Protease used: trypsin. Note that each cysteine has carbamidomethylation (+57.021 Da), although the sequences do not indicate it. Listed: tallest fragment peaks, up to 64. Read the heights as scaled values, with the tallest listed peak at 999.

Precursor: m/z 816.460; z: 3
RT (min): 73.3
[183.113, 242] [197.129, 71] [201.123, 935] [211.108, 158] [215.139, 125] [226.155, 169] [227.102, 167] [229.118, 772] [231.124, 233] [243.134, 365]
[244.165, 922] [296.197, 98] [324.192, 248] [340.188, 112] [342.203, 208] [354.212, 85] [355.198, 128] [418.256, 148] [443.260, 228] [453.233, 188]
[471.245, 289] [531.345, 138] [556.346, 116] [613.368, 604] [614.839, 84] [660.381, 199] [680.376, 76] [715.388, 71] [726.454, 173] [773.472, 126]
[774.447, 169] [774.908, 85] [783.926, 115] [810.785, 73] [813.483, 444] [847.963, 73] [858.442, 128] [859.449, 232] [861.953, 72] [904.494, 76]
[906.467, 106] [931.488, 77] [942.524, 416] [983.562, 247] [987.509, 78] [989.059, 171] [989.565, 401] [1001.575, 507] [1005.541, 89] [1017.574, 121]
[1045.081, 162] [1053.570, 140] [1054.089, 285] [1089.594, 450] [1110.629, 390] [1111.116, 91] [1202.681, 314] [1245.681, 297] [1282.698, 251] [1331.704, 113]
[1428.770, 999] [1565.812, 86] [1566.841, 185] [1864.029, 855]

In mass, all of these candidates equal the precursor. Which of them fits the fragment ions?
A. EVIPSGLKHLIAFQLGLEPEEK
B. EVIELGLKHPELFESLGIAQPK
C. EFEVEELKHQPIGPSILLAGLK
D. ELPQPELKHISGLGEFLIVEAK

B, which is EVIELGLKHPELFESLGIAQPK.

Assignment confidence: firm, 99%
Fragment matches:
a2	201.123
b2-H2O	211.108
IE-CO internal	215.139
y2-H2O	226.155
PE internal	227.102
b2	229.118
IE internal	243.134
y2	244.165
b3-H2O	324.192
PEL internal	340.188
b3	342.203
y3-H2O	354.212
y3-NH3	355.198
y4	443.260
b4-H2O	453.233
b4	471.245
y5	556.346
y6	613.368
y7	726.454
y14-NH3++	774.908
precursor-NH3+++	810.785
y8	813.483
y9	942.524
y18++	989.059
y18++ M+1	989.565
b9-H2O	1001.575
y10	1089.594
y11	1202.681
b11	1245.681
y13	1428.770
y17	1864.029